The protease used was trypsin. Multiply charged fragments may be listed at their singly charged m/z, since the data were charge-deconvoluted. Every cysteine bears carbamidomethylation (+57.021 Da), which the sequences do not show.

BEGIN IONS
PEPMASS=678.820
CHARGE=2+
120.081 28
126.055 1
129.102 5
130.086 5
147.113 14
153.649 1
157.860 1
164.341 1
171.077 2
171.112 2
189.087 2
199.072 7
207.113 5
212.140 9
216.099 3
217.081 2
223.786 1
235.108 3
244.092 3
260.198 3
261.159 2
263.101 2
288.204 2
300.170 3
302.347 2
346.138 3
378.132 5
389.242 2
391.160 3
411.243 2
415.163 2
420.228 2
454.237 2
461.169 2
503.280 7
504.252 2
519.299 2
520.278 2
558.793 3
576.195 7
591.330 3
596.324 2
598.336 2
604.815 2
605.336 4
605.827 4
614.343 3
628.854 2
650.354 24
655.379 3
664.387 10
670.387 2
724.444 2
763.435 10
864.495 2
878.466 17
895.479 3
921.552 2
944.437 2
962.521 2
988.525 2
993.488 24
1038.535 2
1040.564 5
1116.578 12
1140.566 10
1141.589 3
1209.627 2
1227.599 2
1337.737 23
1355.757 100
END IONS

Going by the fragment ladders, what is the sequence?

Precursor m/z 678.820 at 2+ works out to 1355.625 Da neutral mass.

y ions in order from the C-terminus, measured from water plus a proton (19.018):
y1 147.113: +128.095 = K
y2 260.198: +113.085 = L/I
y3 389.242: +129.044 = E
y4 503.280: +114.038 = N
y5 650.354: +147.074 = F
y6 763.435: +113.081 = L/I
y7 878.466: +115.031 = D
y8 993.488: +115.022 = D
y9 1140.566: +147.078 = F
y10 1227.599: +87.033 = S
Between the last y ion and the whole peptide (MH+): 129.03 = E

Calculated mass 1355.625 Da; matched peptide ESFDDLFNEIK. The mass differences alone cannot distinguish L from I.

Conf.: 99%
Fragment assignments:
* 120.081 = imm F
* 650.354 = y5
* 993.488 = y8
* 878.466 = y7
* 147.113 = y1
* 763.435 = y6
* 1140.566 = y9
* 199.072 = b2-H2O
* 503.280 = y4
* 576.195 = b5-H2O
* 130.086 = y1-NH3
* 129.102 = y1-H2O
* 378.132 = internal FDD
* 346.138 = b3-H2O
* 391.160 = internal FNE
* 260.198 = y2
* 189.087 = a2
* 461.169 = b4-H2O
* 389.242 = y3
* 1227.599 = y10
* 217.081 = b2